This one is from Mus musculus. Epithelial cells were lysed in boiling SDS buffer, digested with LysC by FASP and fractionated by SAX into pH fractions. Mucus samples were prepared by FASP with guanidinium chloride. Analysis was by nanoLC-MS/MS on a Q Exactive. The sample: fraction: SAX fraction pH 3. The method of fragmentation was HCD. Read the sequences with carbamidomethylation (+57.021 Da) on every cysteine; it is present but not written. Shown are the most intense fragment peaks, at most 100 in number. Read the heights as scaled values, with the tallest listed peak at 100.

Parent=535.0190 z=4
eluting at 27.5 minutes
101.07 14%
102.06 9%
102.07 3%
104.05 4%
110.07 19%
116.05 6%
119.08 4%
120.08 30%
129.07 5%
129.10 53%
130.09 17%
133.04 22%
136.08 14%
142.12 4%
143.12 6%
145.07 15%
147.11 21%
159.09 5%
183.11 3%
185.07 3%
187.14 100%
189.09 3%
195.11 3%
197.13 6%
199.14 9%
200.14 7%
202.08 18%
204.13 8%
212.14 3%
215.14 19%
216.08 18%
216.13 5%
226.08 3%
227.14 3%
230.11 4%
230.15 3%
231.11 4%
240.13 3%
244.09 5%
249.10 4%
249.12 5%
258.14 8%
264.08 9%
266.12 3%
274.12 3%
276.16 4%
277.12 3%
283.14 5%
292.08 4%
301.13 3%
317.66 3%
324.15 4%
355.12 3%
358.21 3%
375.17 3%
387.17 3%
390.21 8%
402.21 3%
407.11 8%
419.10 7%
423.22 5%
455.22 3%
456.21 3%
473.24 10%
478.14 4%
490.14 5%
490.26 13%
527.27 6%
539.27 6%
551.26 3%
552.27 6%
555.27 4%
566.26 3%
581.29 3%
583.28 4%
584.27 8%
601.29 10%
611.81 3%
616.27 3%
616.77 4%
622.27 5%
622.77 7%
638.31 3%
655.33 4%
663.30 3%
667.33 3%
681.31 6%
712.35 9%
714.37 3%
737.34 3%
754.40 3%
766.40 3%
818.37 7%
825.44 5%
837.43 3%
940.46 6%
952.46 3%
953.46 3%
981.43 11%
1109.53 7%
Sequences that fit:
1) KTQDQISNIKYHEEFEK | 99%
Calculated monoisotopic mass: 2136.0487 Da
Precursor error: -0.9 ppm
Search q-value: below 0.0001
Organism: Mus musculus
Neutral mass: 2136.047 Da
Stretches of unproven order: K1-T2, S7-N8
Matched peaks: 101.07 Imm-Q | 102.06 Imm-E | 110.07 Imm-H | 120.08 Imm-F | 129.10 y1-H2O | 130.09 y1-NH3 | 136.08 Imm-Y | 147.11 y1 | 212.14 b2-H2O | 230.15 b2 | 258.14 y2-H2O | 276.16 y2 | 358.21 b3 | 423.22 y3 | 455.22 b4-H2O | 456.21 b4-NH3 | 473.24 b4 | 552.27 y4 | 555.27 y8^2 | 583.28 b5-H2O | 584.27 b5-NH3 | 601.29 b5 | 611.81 y9^2 | 663.30 y5-H2O | 681.31 y5 | 712.35 y11^2 | 714.37 b6 | 818.37 y6 | 981.43 y7 | 1109.53 y8